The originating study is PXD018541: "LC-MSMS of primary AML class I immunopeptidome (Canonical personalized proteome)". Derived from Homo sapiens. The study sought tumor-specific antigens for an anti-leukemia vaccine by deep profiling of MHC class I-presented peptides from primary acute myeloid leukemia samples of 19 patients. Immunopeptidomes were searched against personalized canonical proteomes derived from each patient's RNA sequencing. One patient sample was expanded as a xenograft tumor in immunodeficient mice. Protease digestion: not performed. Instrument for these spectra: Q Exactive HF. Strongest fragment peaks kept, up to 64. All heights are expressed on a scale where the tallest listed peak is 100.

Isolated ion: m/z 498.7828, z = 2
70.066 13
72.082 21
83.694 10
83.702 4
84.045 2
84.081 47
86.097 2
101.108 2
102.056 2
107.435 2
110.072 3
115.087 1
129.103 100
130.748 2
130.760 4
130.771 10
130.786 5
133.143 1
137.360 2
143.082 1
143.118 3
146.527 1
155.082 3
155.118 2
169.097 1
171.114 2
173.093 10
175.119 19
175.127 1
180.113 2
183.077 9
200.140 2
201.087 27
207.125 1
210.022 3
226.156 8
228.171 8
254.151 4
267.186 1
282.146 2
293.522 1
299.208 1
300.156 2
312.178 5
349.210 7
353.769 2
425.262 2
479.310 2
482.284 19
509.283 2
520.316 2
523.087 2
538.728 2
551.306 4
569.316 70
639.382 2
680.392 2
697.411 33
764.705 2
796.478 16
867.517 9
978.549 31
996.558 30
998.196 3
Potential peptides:
1) EAVKSGIHR	0.99
Modifications: none | Precursor error: -0.2 ppm | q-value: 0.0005 | Species: Homo sapiens | Observed mass: 995.551 Da | Residues the ladder does not order: none
Explained peaks: y1 175.119 | y2 312.178 | y3 425.262 | y4 482.284 | y5 569.316 | y6 697.411 | y6++ 349.210 | y7 796.478 | y8 867.517 | b2 201.087 | b3 300.156 | y5-H2O 551.306 | b2-H2O 183.077 | b3-H2O 282.146 | a1 102.056 | a2 173.093 | prec 996.558 | internal-AV-CO 143.118 | internal-AV 171.114 | internal-VK 228.171 | internal-AVK 299.208 | immonium V 72.082 | immonium E-H2O 84.045 | immonium K-NH3 84.081 | immonium L/I 86.097 | immonium K 101.108 | immonium H 110.072